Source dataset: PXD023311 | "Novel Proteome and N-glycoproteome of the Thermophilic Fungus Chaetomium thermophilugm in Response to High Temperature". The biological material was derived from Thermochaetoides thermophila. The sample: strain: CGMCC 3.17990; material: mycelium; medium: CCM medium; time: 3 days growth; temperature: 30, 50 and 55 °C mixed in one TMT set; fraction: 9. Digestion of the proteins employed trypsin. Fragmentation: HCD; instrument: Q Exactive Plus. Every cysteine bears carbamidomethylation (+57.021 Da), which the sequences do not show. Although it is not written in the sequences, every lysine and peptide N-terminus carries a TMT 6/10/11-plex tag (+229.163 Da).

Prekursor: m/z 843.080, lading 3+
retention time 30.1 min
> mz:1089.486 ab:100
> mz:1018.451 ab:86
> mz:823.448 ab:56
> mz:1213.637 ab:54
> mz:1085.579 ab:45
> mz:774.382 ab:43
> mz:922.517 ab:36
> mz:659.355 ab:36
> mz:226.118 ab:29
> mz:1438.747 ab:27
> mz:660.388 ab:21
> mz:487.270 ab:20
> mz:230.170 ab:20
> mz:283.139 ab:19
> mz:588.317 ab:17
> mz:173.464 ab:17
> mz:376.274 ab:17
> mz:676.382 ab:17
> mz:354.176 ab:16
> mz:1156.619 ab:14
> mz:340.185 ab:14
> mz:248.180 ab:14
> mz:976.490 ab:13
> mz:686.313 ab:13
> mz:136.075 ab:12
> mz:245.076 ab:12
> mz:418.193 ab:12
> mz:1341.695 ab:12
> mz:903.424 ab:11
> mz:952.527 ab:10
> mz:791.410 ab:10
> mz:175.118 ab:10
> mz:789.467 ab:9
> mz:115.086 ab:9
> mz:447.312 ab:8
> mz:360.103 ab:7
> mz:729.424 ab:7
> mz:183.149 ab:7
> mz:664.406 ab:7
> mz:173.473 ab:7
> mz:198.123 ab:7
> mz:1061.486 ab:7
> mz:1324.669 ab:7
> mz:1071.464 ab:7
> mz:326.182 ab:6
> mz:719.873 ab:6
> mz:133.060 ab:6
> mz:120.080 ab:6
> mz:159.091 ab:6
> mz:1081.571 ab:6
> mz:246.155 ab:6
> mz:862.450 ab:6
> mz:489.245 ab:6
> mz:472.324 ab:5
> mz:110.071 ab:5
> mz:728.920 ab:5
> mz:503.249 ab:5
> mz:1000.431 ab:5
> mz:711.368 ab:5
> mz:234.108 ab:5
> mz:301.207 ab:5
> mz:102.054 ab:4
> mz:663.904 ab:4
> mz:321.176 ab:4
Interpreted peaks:
* 102.054 = imm E
* 136.075 = imm Y
* 175.118 = y1
* 198.123 = internal PQ-CO
* 226.118 = internal PQ
* 230.170 = intact tag
* 245.076 = internal DE
* 246.155 = y2
* 283.139 = internal PQG
* 301.207 = b1
* 354.176 = internal APQG
* 360.103 = internal DED
* 472.324 = y4
* 487.270 = b3
* 588.317 = b4
* 659.355 = b5
* 660.388 = y6
* 711.368 = y13-NH3^2
* 719.873 = y13^2
* 774.382 = b6
* 823.448 = y7
* 903.424 = b7
* 922.517 = y8
* 1000.431 = b8-H2O
* 1018.451 = b8
* 1061.486 = a9
* 1085.579 = y9
* 1089.486 = b9
* 1156.619 = y10
* 1213.637 = y11
* 1324.669 = y12-NH3
* 1341.695 = y12
* 1438.747 = y13
Best candidate: AADTADEDAPQGAYVYGMLIAR, probability 99%
Modified residues: only the fixed ones | Bond coverage: 18 of 21 | From protein: Chitin synthase-like protein (CTHT_0049020, G0SB61) | Protein positions: 285-306